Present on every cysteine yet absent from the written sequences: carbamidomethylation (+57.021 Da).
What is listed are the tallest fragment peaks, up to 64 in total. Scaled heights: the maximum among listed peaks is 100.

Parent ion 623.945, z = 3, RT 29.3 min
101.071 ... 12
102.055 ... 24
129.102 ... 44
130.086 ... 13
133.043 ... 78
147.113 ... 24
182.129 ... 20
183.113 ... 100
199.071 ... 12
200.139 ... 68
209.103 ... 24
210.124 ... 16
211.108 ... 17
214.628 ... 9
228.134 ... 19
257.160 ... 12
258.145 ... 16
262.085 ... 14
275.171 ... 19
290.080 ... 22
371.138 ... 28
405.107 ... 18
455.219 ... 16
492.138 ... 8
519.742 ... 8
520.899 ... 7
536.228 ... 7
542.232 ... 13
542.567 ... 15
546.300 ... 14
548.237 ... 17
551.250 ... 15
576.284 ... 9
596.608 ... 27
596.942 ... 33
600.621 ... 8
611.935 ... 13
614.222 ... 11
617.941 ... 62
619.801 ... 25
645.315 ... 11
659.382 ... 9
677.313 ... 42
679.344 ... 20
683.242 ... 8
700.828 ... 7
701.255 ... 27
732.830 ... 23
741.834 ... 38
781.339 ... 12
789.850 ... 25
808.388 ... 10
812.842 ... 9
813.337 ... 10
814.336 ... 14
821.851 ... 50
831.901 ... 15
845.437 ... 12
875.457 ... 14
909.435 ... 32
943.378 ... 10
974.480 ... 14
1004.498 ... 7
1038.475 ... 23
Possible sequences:
1. QVCEDSLETEKM[Oxidation]EQK [very high]
Mods: oxidation on M12
From protein: Target of EGR1 protein 1 (Toe1, Q9D2E2)
Taxon: Mus musculus
Stretches of unproven order: Q1-V2, M12-E13
What each peak is:
  101.07 a1
  102.06 E immonium
  129.10 y1-H2O
  130.09 y1-NH3
  133.04 C(cam) immonium
  147.11 y1
  200.14 a2
  210.12 b2-H2O
  211.11 b2-NH3
  228.13 b2
  257.16 y2-H2O
  258.15 y2-NH3
  262.09 CE-CO internal
  275.17 y2
  290.08 CE internal
  371.14 b3-NH3
  405.11 CED internal
  455.22 y7++
  492.14 CEDS internal
  519.74 y8++
  548.24 y13+++
  551.25 y4
  576.28 y9++
  614.22 b5-H2O
  617.94 precursor-H2O+++
  619.80 y10++
  645.32 y11-CH4SO++
  677.31 y11++
  679.34 y5
  701.26 b6-H2O
  732.83 y12-H2O++
  741.83 y12++
  789.85 y13-CH4SO++
  808.39 y6
  812.84 y13-H2O++
  813.34 y13-NH3++
  814.34 b7-H2O
  821.85 y13++
  845.44 y7-CH4SO
  909.44 y7
  943.38 b8-H2O
  974.48 y8-CH4SO
  1038.48 y8

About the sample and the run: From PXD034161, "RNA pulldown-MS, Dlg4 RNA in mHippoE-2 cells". Sample: Mus musculus. Sample conditions: strain: mHippoE-2; material: hippocampal cell line lysate; extract: RNA pulldown, streptavidin-agarose, biotin elution. The digesting enzyme was trypsin. Instrument of acquisition: Q Exactive HF.